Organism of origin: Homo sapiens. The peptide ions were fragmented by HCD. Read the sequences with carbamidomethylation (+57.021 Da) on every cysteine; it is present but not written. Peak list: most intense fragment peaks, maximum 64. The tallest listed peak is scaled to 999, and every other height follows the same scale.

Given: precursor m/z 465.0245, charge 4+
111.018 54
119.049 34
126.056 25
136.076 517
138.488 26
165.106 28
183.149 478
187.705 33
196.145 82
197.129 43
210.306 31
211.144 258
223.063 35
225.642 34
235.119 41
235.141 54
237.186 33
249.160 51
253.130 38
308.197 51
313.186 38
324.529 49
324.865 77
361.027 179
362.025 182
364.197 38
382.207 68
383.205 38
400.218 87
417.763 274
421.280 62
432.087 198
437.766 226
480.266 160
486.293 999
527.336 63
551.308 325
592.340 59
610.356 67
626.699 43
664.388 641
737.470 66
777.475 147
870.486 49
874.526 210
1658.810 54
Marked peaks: 253.130 y2 | 480.266 y4 | 551.308 y5 | 664.388 y6 | 777.475 y7 | 874.526 y8 | 437.766 y8(2+) | 486.293 y9(2+) | 324.529 y9(3+) | 313.186 b3 | 400.218 b4 | 610.356 b6 | 235.119 y2-H2O | 382.207 b4-H2O | 592.340 b6-H2O | 183.149 internal-PI-CO | 211.144 internal-PI | 308.197 internal-LPP | 421.280 internal-LPPI | 136.076 Imm-Y
Candidate sequences:
* QIASPIYLPPILAARPH: 99%
Modifications: none
Calculated monoisotopic mass: 1856.0672 Da
Precursor mass error: +0.9 ppm
Explained intensity: 71%
Backbone bonds with an ion: 10 of 16
Protein: UPF0193 protein EVG1 (C22orf23, Q9BZE7)
Neutral mass: 1856.069 Da
Residues the ladder does not order: Q1-A3, P5-I6, Y7-L8, A14-R15, P16-H17